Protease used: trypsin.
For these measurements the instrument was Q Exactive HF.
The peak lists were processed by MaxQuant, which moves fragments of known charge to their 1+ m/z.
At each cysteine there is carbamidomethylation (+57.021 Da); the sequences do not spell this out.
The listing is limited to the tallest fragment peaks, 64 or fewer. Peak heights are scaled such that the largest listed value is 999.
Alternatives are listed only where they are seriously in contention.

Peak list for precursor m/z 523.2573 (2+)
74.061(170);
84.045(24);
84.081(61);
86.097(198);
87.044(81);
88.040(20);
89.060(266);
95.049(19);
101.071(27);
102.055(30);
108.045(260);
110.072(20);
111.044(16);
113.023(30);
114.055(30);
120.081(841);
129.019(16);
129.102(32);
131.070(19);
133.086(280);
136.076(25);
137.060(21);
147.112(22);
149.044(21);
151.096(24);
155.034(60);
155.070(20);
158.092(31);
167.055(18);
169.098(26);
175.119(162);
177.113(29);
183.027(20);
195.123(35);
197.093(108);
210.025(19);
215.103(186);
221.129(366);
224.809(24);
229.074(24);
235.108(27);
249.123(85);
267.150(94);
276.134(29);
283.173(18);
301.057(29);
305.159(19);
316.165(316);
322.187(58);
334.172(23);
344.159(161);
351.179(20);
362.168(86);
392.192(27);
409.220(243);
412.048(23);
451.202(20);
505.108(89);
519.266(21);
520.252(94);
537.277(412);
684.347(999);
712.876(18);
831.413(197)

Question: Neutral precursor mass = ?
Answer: Taking the proton mass 1.00728 off the m/z and then multiplying by 2 gives 1044.500 Da.

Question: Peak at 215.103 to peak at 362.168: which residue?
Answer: The gap is 147.065, which matches phenylalanine (F), residue mass 147.068.

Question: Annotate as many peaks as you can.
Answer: imm(T) (74.061); imm(Q-NH3) (84.045); imm(Q) (101.071); b(1) (114.055); imm(F) (120.081); y(1)-NH3 (158.092); y(1) (175.119); b(2)-H2O (197.093); b(2) (215.103); TF-CO internal (221.129); SF internal (235.108); TF internal (249.123); FQ internal (276.134); y(2)-NH3 (305.159); y(2) (322.187); a(3) (334.172); b(3)-H2O (344.159); b(3) (362.168); y(3)-NH3 (392.192); y(3) (409.220); y(4)-H2O (519.266); y(4)-NH3 (520.252); y(4) (537.277); y(5) (684.347); y(6) (831.413)

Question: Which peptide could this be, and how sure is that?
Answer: [+42.0106]-ATFFQSFR 0.99